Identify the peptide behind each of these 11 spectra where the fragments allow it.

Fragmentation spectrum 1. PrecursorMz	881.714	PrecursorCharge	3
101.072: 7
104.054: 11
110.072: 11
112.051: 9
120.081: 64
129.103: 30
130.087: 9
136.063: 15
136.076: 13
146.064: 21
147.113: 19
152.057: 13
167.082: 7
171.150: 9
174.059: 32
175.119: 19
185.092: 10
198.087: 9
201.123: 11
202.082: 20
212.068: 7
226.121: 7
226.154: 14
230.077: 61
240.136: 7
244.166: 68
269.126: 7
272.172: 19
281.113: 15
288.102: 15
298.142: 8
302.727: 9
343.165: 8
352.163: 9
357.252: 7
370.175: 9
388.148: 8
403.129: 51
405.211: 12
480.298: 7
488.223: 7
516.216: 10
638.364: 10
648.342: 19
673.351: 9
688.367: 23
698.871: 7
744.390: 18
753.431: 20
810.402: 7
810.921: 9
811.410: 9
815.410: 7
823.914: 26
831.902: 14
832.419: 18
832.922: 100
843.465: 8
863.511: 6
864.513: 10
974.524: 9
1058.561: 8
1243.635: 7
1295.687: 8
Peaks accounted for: 104.054 imm. M; 129.103 y1-H2O; 130.087 y1-NH3; 146.064 a1; 147.113 y1; 174.059 b1; 226.154 y2-H2O; 244.166 y2; 288.102 b2; 343.165 internal-NDI; 357.252 y3; 388.148 internal-ANSD; 403.129 b3; 516.216 b4; 673.351 y6; 744.390 y7; 843.465 y8; 1058.561 y11; 1243.635 y13
Best hit: (ac)-MNDISDNSSNS(ph)LANGGTVANSDIPK - 0.30 or (ac)-MNDISDNS(ph)SNSLANGGTVANSDIPK - 0.25 or (ac)-MNDISDNSS(ph)NSLANGGTVANSDIPK - 0.25 or (ac)-MNDIS(ph)DNSSNSLANGGTVANSDIPK - 0.15
Species: Neurospora crassa

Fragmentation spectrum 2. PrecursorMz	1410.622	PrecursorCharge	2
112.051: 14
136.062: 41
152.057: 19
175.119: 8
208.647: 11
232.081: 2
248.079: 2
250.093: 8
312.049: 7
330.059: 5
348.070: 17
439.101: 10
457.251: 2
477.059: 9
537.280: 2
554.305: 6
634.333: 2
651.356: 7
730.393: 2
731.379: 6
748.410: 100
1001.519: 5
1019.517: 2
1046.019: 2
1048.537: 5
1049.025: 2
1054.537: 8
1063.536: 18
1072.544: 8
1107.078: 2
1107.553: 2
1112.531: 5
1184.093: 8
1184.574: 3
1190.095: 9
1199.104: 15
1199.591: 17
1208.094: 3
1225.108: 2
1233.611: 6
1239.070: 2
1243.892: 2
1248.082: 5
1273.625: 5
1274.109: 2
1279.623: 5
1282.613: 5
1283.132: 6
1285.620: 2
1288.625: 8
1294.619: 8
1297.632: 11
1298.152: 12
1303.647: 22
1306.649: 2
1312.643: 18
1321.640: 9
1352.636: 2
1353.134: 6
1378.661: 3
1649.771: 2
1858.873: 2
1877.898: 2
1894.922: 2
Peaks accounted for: 175.119 y1; 457.251 y5; 537.280 y6-NH3; 554.305 y6; 634.333 y7-NH3; 651.356 y7; 731.379 y8-NH3; 748.410 y8; 1001.519 y11-H3PO4; 1063.536 y24-H3PO4++; 1112.531 y24++; 1199.104 y27-H3PO4++; 1239.070 b28-H3PO4++; 1248.082 y27++
Best hit: ASS(ph)PSSPPAGGSTGVSSARPSS(ph)PPPPGGAR - 0.35 or ASS(ph)PSSPPAGGSTGVSS(ph)ARPSSPPPPGGAR - 0.10 or ASS(ph)PSSPPAGGSTGVS(ph)SARPSSPPPPGGAR - 0.10 or ASSPSS(ph)PPAGGSTGVSSARPSS(ph)PPPPGGAR - 0.05

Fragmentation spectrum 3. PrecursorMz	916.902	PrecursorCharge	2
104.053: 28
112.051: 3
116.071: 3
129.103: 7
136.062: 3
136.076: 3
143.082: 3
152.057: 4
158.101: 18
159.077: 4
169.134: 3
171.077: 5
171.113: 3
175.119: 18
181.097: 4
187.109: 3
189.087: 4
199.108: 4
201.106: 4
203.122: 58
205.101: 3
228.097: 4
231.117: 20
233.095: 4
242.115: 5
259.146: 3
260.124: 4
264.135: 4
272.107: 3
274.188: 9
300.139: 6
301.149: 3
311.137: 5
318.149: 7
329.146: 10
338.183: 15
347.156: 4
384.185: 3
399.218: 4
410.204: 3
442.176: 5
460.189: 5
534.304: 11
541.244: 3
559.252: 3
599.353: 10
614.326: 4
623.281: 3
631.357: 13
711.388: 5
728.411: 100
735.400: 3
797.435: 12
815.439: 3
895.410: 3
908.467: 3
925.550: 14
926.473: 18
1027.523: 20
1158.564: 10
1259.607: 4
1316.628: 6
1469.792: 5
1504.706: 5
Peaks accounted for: 104.053 imm. M; 136.076 imm. Y; 159.077 internal-TG; 171.077 internal-ST-H2O; 175.119 y1; 187.109 internal-VS; 189.087 internal-ST; 203.122 a2; 205.101 internal-TM-CO; 231.117 b2; 233.095 internal-TM; 242.115 internal-TGT-H2O; 260.124 internal-TGT; 300.139 b3-H2O; 318.149 b3; 338.183 y2; 347.156 internal-STGT; 534.304 y4; 559.252 b6-H2O; 614.326 y5-NH3; 631.357 y5; 711.388 y6-NH3; 728.411 y6; 797.435 y7-H3PO4; 895.410 y7; 926.473 y8-H3PO4; 1027.523 y9-H3PO4; 1158.564 y10-H3PO4; 1259.607 y11-H3PO4; 1316.628 y12-H3PO4; 1504.706 y14-H3PO4
Best hit: MVSTGTMTES(ph)PPPVYR - 0.99
Matched intensity: 71%
Cleavages seen: 8 of 15
Species: Neurospora crassa

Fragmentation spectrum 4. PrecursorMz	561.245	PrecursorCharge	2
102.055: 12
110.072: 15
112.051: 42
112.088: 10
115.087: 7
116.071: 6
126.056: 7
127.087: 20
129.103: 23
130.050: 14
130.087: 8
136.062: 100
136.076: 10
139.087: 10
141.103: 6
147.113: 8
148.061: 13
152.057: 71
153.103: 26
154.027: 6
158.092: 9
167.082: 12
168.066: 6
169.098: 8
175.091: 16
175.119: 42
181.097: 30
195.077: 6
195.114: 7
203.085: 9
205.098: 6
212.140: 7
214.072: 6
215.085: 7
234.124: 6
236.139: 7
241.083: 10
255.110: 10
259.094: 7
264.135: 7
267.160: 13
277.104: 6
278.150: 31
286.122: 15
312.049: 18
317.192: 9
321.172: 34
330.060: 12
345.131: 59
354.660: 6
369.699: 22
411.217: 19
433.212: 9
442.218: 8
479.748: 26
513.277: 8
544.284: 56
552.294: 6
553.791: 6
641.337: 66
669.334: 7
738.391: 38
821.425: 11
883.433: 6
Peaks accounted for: 112.088 imm. R-NH3; 158.092 y1-NH3; 175.091 a2; 175.119 y1; 203.085 b2; 264.135 y5-NH3++; 286.122 b3-H3PO4; 321.172 y6++; 369.699 y7++; 411.217 y8-H3PO4++; 544.284 y5; 641.337 y6; 738.391 y7; 821.425 y8-H3PO4
Best hit: AMT(ph)PPPSGQR - 0.99
Matched intensity: 32%
Cleavages seen: 5 of 9
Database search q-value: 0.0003
Species: Neurospora crassa

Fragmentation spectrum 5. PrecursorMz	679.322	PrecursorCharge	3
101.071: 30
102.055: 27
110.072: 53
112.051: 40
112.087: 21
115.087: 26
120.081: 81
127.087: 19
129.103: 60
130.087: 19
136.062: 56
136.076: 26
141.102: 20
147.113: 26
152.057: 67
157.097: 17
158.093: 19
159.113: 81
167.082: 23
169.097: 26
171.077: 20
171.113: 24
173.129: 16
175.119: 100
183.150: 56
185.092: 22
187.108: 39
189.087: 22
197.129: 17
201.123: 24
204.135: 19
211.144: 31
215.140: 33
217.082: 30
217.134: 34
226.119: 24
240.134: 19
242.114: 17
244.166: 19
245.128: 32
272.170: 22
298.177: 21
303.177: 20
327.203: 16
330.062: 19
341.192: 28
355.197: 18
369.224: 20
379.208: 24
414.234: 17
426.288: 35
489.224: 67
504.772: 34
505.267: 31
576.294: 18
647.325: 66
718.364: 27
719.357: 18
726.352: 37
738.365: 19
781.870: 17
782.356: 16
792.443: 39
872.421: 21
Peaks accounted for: 101.071 imm. Q; 110.072 imm. H; 120.081 imm. F; 129.103 y1-H2O; 130.087 y1-NH3; 147.113 y1; 187.108 y2-NH3; 204.135 y2; 217.134 a2; 245.128 b2; 341.192 y3; 872.421 y8
Best hit: FPIS(ph)PSGITSPTSSQQHGK - 0.35 or FPISPSGITS(ph)PTSSQQHGK - 0.35 or FPISPSGIT(ph)SPTSSQQHGK - 0.10 or FPISPS(ph)GITSPTSSQQHGK - 0.05
Species: Neurospora crassa

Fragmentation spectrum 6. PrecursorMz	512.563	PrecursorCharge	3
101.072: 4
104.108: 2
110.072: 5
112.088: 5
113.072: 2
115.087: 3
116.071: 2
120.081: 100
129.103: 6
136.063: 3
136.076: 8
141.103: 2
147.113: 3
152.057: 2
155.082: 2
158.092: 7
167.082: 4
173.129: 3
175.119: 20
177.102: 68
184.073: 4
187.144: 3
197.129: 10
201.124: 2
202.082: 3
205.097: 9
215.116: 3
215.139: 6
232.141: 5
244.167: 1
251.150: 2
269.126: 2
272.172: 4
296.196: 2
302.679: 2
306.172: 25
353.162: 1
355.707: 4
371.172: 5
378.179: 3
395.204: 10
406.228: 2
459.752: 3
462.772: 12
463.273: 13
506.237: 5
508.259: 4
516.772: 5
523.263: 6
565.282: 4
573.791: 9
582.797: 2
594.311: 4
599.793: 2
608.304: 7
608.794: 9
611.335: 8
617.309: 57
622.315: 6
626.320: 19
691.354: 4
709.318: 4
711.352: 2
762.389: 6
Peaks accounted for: 101.072 imm. Q; 112.088 imm. R-NH3; 120.081 imm. F; 136.076 imm. Y; 158.092 y1-NH3; 175.119 y1; 177.102 a2; 184.073 internal-SN-H2O; 202.082 internal-SN; 205.097 b2; 215.116 y2-NH3; 232.141 y2; 378.179 y3-NH3; 395.204 y3; 459.752 y8-H3PO4++; 506.237 y4-NH3; 516.772 y9-H3PO4++; 523.263 y4; 573.791 y10-H3PO4++; 617.309 y11-H3PO4++; 691.354 y6-H3PO4; 762.389 y7-H3PO4
Best hit: GFSNNRAS(ph)VQYGR - 0.99
Matched intensity: 62%
Cleavages seen: 5 of 12
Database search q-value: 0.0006
Species: Neurospora crassa

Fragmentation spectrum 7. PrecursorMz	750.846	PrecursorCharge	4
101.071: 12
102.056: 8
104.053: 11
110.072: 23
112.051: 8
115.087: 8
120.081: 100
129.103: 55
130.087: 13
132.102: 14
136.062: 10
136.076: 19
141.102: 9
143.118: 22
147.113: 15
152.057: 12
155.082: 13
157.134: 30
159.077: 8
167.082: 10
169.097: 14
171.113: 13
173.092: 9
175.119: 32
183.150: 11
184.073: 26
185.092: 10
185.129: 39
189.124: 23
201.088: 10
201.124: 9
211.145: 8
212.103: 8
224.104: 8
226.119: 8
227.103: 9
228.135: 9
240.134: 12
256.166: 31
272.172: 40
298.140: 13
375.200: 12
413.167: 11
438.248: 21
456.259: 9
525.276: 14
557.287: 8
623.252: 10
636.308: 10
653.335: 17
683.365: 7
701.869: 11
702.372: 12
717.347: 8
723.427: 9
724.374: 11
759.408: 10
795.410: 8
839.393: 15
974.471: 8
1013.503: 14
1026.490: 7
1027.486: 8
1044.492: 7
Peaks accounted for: 101.071 imm. Q; 102.056 imm. E; 104.053 imm. M; 110.072 imm. H; 157.134 a2; 175.119 y1; 185.129 b2; 256.166 b3; 272.172 y2; 298.140 internal-PAE; 413.167 internal-PEAD; 438.248 y4-H3PO4; 525.276 y5-H3PO4; 623.252 y5; 653.335 y6-H3PO4; 724.374 y7-H3PO4; 795.410 y8-H3PO4
Best hit: LAALATADHQMKPAEPEADM(ox)AAQSPS(ph)PR - 0.65 or LAALATADHQM(ox)KPAEPEADMAAQSPS(ph)PR - 0.15 or LAALATADHQM(ox)KPAEPEADMAAQS(ph)PSPR - 0.10
Species: Neurospora crassa

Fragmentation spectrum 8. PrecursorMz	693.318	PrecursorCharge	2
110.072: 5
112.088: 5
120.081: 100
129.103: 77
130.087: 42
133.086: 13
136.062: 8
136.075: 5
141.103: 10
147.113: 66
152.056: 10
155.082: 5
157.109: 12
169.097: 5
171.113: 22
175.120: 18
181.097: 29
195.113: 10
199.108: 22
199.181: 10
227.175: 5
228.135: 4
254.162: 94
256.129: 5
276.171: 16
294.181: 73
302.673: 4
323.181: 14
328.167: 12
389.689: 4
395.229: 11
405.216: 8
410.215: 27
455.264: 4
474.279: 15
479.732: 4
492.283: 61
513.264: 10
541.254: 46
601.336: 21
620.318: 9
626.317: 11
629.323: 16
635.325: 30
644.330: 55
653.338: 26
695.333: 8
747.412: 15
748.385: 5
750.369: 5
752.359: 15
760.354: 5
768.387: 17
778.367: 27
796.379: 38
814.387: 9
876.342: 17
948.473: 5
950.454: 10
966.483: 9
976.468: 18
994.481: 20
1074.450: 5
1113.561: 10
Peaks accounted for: 112.088 imm. R-NH3; 120.081 imm. F; 129.103 y1-H2O; 130.087 y1-NH3; 147.113 y1; 155.082 internal-PG; 171.113 internal-TP-CO; 181.097 internal-TP-H2O; 199.108 internal-TP; 254.162 b2; 256.129 internal-PGT; 276.171 y2-H2O; 294.181 y2; 323.181 b3-H3PO4; 395.229 y3; 410.215 b4-H3PO4; 492.283 y4; 541.254 b5-H3PO4; 644.330 precursor-H3PO4++; 695.333 b7-H3PO4; 747.412 y7; 796.379 b8-H3PO4; 876.342 b8-H2O; 994.481 b10-H3PO4; 1074.450 b10-H2O
Best hit: RPS(ph)SMPGTPTFK - 0.60 or RPSS(ph)MPGTPTFK - 0.35
Species: Neurospora crassa

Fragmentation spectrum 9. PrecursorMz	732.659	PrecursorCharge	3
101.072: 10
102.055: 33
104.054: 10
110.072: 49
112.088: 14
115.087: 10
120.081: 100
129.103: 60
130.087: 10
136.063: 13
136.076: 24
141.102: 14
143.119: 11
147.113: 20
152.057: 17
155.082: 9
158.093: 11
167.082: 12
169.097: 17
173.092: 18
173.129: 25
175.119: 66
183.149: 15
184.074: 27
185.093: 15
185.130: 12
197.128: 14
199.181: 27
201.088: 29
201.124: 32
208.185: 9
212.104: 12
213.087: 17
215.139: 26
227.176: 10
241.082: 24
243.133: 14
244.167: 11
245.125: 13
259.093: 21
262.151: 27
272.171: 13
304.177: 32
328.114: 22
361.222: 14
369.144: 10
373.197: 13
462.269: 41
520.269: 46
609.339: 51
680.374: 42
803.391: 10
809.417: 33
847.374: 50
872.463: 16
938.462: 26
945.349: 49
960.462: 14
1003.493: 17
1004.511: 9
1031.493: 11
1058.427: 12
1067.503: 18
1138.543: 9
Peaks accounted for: 102.055 imm. E; 112.088 imm. R-NH3; 120.081 imm. F; 158.093 y1-NH3; 173.092 internal-AE-CO; 173.129 internal-TV-CO; 175.119 y1; 185.093 internal-PD-CO; 185.130 internal-IA; 201.088 internal-AE; 201.124 internal-TV; 213.087 internal-PD; 241.082 internal-EE-H2O; 245.125 y2-NH3; 259.093 internal-EE; 262.151 y2; 304.177 b2; 328.114 internal-PDD; 361.222 y3; 373.197 b3-H3PO4; 462.269 y4; 520.269 b4-H3PO4; 609.339 y5; 680.374 y6; 809.417 y7; 847.374 b7-H3PO4; 938.462 y8; 945.349 b7; 960.462 b8-H3PO4; 1031.493 b9-H3PO4; 1058.427 b8; 1067.503 y9; 1138.543 y10
Best hit: RFS(ph)FPDDIAEEEAFTVSR - 0.99
Matched intensity: 64%
Cleavages seen: 12 of 17
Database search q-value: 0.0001
Species: Neurospora crassa

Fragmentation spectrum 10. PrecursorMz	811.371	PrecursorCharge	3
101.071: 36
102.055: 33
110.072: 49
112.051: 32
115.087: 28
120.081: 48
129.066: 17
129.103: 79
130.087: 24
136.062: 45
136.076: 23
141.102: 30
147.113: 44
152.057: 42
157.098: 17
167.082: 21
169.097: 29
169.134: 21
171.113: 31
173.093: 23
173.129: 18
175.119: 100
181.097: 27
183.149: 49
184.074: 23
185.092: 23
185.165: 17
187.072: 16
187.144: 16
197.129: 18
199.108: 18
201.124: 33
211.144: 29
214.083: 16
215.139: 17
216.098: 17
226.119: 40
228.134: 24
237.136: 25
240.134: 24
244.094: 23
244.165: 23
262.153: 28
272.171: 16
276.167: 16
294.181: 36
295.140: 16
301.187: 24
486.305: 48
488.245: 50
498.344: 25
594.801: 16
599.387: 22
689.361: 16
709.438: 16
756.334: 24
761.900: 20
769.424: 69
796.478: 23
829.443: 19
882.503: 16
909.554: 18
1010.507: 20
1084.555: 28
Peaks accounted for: 101.071 imm. Q; 110.072 imm. H; 129.103 y1-H2O; 130.087 y1-NH3; 147.113 y1; 171.113 b2; 240.134 b3-H3PO4; 1010.507 y10
Best hit: IGS(ph)SGSQNQQQQVGHGHSLSSTK - 0.20 or IGSSGS(ph)QNQQQQVGHGHSLSSTK - 0.10 or IGSS(ph)GSQNQQQQVGHGHSLSSTK - 0.10 or IGSSGSQNQQQQVGHGHS(ph)LSSTK - 0.10

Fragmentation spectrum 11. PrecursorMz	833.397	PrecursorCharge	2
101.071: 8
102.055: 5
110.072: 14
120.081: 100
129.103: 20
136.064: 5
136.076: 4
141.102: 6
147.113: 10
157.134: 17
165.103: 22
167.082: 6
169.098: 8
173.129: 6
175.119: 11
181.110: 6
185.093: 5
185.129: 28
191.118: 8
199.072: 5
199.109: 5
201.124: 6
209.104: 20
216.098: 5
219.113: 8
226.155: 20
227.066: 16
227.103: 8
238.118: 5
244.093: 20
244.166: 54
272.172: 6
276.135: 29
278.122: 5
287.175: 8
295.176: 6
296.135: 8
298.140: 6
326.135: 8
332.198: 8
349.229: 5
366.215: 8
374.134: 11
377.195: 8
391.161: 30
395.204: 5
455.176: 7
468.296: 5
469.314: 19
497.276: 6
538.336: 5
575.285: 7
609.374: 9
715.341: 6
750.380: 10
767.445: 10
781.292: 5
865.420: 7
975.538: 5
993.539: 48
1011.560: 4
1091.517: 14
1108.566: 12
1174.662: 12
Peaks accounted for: 101.071 imm. Q; 102.055 imm. E; 120.081 imm. F; 129.103 y1-H2O; 147.113 y1; 157.134 a2; 185.129 b2; 191.118 internal-AF-CO; 199.109 internal-PE-CO; 216.098 internal-QD-CO; 219.113 internal-AF; 226.155 y2-H2O; 227.103 internal-PE; 244.093 internal-QD; 244.166 y2; 276.135 internal-FQ; 332.198 b3; 391.161 internal-FQD; 469.314 y4; 497.276 y10-H3PO4++; 538.336 y5-H3PO4; 575.285 b5; 609.374 y6-H3PO4; 767.445 y8-H3PO4; 865.420 y8; 993.539 y10-H3PO4; 1091.517 y10; 1108.566 y11-H3PO4
Best hit: LAFQDPESAAS(ph)PKPK - 0.98
Matched intensity: 65%
Cleavages seen: 7 of 14
Species: Neurospora crassa

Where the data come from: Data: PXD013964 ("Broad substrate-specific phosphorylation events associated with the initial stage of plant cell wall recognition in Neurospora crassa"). The analysed material came from Neurospora crassa. Proteolysis was carried out with trypsin. Acquisition instrument: Q Exactive.